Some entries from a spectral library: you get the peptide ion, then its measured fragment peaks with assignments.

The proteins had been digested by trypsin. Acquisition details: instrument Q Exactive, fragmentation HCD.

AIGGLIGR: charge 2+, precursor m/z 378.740
60.045 8
63.321 6
63.595 4
70.066 32
72.081 27
74.061 5
84.045 6
84.081 7
86.097 100 imm L/I
88.040 7
96.776 4
102.055 8
110.072 10
120.081 37
126.055 4
129.102 9
133.061 6
136.076 14
143.118 7 internal-IG-28
147.113 7
154.050 6
157.133 91 a2
171.076 6
171.112 4 internal-IG
175.119 19 y1
185.128 20 b2
189.087 24
217.082 13
228.134 5 internal-IGG
232.140 4 y2
288.204 5
297.179 4
345.224 6 y3
348.212 4
356.223 5
393.223 7
456.294 7
515.331 7 y5
540.292 24
572.351 76 y6
Posterior probability: 98%

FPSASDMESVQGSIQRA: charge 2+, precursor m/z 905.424
129.102 40
136.075 40
147.113 17
175.119 31
217.133 52 a2
228.135 22 internal-VQ
228.170 18
245.129 39 b2
246.156 18 y2
256.128 19 internal-PSA
332.160 29 b3
374.214 21 y3
378.202 18
385.186 24 b4-18
403.198 21 b4
430.187 29
458.181 22
605.255 35 b6
631.354 85 y6
718.268 21
746.891 38
759.411 98 y7
792.894 44
823.390 24
831.891 100 y16(2+)
858.481 32 y8
860.901 19 b16(2+)
865.329 21
887.435 20
896.423 63 parent-18(2+)
945.513 87 y9
1074.553 67 y10
1145.541 25
1205.591 60 y11
1292.612 20
1320.623 44 y12
1407.654 81 y13
1478.692 34 y14
1565.718 75 y15
1584.785 18
Posterior probability: 99%